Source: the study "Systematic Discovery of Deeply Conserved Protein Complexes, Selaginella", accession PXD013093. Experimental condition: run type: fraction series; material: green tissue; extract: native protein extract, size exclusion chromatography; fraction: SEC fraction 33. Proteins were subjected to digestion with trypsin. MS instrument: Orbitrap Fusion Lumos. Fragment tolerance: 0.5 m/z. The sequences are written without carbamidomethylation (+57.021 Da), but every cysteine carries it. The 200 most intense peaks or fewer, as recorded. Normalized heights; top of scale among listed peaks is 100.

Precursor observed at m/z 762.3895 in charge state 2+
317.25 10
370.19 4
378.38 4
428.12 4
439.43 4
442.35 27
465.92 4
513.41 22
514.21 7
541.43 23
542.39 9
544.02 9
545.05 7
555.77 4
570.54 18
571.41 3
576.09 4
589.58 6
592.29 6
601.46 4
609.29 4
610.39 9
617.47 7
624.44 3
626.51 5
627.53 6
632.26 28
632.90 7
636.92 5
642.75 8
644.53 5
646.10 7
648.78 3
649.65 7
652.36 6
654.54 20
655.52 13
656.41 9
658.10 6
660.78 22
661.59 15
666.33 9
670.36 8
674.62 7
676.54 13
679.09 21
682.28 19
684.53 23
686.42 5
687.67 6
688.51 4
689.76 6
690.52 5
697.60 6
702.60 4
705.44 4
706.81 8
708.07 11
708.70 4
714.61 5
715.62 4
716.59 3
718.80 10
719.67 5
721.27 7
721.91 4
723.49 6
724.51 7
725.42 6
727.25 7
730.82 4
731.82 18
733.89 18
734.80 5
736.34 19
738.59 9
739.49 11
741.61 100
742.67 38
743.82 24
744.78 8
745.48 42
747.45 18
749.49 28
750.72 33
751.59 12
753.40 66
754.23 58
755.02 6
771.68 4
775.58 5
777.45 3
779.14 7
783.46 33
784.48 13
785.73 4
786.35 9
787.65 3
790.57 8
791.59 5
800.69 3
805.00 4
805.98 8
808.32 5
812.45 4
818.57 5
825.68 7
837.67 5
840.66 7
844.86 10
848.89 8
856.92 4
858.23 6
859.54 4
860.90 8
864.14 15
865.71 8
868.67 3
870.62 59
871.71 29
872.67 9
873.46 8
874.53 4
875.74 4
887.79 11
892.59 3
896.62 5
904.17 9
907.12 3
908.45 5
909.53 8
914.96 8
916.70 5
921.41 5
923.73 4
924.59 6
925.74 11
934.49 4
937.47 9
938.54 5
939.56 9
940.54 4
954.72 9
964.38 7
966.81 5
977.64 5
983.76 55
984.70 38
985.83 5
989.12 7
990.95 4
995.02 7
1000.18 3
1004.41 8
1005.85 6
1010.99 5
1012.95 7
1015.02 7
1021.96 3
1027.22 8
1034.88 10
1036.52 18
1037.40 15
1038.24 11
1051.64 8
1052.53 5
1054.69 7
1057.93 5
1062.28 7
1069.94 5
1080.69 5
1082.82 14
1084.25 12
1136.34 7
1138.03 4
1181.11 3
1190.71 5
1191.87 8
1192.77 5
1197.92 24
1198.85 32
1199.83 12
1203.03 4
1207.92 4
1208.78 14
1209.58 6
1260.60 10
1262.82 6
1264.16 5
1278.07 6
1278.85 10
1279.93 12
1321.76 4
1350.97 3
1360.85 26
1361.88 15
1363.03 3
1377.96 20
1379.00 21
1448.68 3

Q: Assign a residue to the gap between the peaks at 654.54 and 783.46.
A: Gap 128.92: glutamate (E), residue mass 129.04.

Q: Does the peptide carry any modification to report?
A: None to report.

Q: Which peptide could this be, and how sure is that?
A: YYDVLEGNGPVAVK, 99%

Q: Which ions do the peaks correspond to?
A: 317.25 y3, 442.35 b3, 513.41 a4 or y5, 541.43 b4, 542.39 b4 13C, 570.54 y6, 571.41 y6 13C, 626.51 a5, 654.54 b5, 684.53 y7, 741.61 y8, 742.67 y8 13C, 753.40 prec-H2O++, 783.46 b6, 784.48 b6 13C, 870.62 y9, 871.71 y9 13C, 954.72 b8, 983.76 y10, 984.70 y10 13C, 1082.82 y11, 1190.71 b11-NH3, 1197.92 y12, 1278.85 b12, 1360.85 y13, 1361.88 y13 13C, 1377.96 b13, 1379.00 b13 13C